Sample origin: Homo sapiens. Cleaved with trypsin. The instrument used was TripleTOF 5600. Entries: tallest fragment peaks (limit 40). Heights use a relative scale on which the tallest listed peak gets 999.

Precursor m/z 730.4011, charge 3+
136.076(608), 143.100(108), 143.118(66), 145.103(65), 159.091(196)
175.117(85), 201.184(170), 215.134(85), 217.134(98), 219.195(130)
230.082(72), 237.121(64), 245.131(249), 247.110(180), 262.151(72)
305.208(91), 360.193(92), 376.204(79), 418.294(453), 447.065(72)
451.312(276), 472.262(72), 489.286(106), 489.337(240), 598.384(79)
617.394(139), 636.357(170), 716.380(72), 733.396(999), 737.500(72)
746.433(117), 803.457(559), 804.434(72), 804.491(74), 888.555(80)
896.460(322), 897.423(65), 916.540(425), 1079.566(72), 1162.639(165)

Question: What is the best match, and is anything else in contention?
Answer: [+304.2054]-LAQEGIYTLYPFINSR (confidence 99%)

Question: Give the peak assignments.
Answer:
136.076 immonium Y
175.117 y1
262.151 y2
418.294 b1
489.286 y4
489.337 b2
617.394 b3
636.357 y5
716.380 y6-NH3
733.396 y6
746.433 b4
803.457 b5
896.460 y7
916.540 b6
1162.639 b8-H2O

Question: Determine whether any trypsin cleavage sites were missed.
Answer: Missed cleavages: none.

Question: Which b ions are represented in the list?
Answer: b1, b2, b3, b4, b5 and b6.